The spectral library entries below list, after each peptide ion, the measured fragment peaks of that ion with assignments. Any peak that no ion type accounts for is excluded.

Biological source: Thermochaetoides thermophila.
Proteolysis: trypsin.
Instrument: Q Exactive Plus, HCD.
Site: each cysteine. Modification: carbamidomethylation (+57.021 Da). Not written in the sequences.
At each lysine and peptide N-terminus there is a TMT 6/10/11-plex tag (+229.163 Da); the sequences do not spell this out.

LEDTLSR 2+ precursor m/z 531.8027
mz: 112.087; relInt: 6; annotation: imm. R-NH3
mz: 158.092; relInt: 9; annotation: y1-NH3
mz: 175.119; relInt: 40; annotation: y1
mz: 230.170; relInt: 66; annotation: whole tag
mz: 245.124; relInt: 12; annotation: y2-NH3
mz: 343.254; relInt: 7; annotation: b1
mz: 472.295; relInt: 13; annotation: b2
mz: 476.282; relInt: 50; annotation: y4
mz: 522.796; relInt: 18; annotation: p-H2O++
mz: 573.302; relInt: 8; annotation: y5-H2O
mz: 587.323; relInt: 100; annotation: b3
mz: 591.308; relInt: 8; annotation: y5
mz: 688.370; relInt: 32; annotation: b4
mz: 720.350; relInt: 13; annotation: y6
mz: 773.459; relInt: 5; annotation: a5
mz: 801.455; relInt: 19; annotation: b5
mz: 888.486; relInt: 12; annotation: b6
Estimated probability: 0.99

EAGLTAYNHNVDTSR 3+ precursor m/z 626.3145
mz: 110.071; relInt: 63; annotation: imm. H
mz: 136.075; relInt: 61; annotation: imm. Y
mz: 175.118; relInt: 19; annotation: y1
mz: 230.170; relInt: 19; annotation: whole tag
mz: 252.108; relInt: 14; annotation: int NH
mz: 359.211; relInt: 9; annotation: b1
mz: 363.197; relInt: 56; annotation: y3
mz: 414.700; relInt: 32; annotation: y7++
mz: 430.249; relInt: 11; annotation: b2
mz: 463.209; relInt: 8; annotation: y8-NH3++
mz: 471.722; relInt: 8; annotation: y8++
mz: 478.224; relInt: 25; annotation: y4
mz: 487.269; relInt: 36; annotation: b3
mz: 544.739; relInt: 8; annotation: y9-NH3++
mz: 572.359; relInt: 11; annotation: a4
mz: 577.292; relInt: 47; annotation: y5
mz: 593.805; relInt: 17; annotation: b9++
mz: 600.354; relInt: 54; annotation: b4
mz: 620.310; relInt: 9; annotation: p-H2O+++
mz: 620.639; relInt: 57; annotation: p-NH3+++
mz: 650.828; relInt: 15; annotation: b10++
mz: 674.308; relInt: 11; annotation: y6-NH3
mz: 683.390; relInt: 30; annotation: b5-H2O
mz: 691.335; relInt: 100; annotation: y6
mz: 701.401; relInt: 62; annotation: b5
mz: 744.445; relInt: 9; annotation: a6
mz: 754.428; relInt: 20; annotation: b6-H2O
mz: 757.871; relInt: 11; annotation: b12++
mz: 772.439; relInt: 91; annotation: b6
mz: 828.394; relInt: 49; annotation: y7
mz: 907.506; relInt: 8; annotation: a7
mz: 925.412; relInt: 13; annotation: y8-NH3
mz: 935.501; relInt: 40; annotation: b7
mz: 942.437; relInt: 37; annotation: y8
mz: 1021.552; relInt: 11; annotation: a8
mz: 1049.544; relInt: 58; annotation: b8
mz: 1088.472; relInt: 8; annotation: y9-NH3
mz: 1105.502; relInt: 17; annotation: y9
mz: 1176.537; relInt: 8; annotation: y10
Estimated probability: 0.99